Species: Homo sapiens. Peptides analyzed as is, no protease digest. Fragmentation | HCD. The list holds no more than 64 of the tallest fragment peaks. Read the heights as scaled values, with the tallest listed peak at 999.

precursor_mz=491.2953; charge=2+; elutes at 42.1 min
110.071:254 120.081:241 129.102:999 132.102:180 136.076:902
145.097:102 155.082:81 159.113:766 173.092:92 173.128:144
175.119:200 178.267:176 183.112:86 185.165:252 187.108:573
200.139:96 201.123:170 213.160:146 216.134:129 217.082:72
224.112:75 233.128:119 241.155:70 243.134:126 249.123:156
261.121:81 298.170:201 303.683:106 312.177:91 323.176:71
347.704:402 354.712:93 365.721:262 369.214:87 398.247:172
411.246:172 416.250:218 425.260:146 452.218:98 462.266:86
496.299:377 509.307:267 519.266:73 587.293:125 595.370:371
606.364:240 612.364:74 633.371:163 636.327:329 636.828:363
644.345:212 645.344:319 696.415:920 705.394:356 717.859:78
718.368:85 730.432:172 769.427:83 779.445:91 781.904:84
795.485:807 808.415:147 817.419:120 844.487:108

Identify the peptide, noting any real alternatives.
#1 SVVTVAHLR (0.99)

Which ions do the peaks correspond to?
immonium H 110.071, a2 159.113, y1 175.119, b2 187.108, b4-H2O 369.214, y7 2+ 398.247, y3 425.260, y4 496.299, y5 595.370, y6 696.415, y7 795.485

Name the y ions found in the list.
y1, y3, y4, y5, y6 and y7.